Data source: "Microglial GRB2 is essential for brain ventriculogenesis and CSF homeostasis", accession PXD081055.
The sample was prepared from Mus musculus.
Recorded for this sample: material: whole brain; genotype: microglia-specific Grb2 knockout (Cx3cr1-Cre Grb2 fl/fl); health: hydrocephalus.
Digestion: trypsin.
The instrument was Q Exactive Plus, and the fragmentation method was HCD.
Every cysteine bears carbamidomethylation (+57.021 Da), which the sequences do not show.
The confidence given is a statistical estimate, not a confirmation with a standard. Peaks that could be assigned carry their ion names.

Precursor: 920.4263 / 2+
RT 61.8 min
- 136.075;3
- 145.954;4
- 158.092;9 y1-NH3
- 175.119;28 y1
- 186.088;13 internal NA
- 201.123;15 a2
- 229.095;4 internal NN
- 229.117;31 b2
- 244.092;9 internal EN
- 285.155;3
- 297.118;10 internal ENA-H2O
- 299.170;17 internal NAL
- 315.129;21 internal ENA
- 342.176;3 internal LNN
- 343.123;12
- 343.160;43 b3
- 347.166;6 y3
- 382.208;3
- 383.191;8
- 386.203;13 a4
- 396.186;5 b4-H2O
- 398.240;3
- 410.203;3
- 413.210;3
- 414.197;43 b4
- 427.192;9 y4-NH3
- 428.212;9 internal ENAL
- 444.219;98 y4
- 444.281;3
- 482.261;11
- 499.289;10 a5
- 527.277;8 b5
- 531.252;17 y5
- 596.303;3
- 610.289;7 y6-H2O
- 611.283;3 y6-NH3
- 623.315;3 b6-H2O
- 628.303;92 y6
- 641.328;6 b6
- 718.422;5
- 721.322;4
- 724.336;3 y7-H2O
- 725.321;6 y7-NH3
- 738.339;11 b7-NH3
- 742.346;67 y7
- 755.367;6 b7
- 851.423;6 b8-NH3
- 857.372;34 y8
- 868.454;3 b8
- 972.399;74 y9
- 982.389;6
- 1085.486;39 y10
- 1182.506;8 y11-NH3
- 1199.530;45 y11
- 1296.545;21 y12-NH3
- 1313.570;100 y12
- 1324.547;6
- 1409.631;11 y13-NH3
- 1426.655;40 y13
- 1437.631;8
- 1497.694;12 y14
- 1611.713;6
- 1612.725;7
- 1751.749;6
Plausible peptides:
1) VENALNNLDDNPSPGDR	0.99
Chemical formula: C74H118N24O31 | Calculated mass: 1838.8395 Da | Share of listed intensity explained: 90% | Bond coverage: 14 of 16 | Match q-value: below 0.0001 | Protein match: Protein Shroom2 (Shroom2, A2ALU4) | Residues: 1377-1393 | Observed mass: 1838.838 Da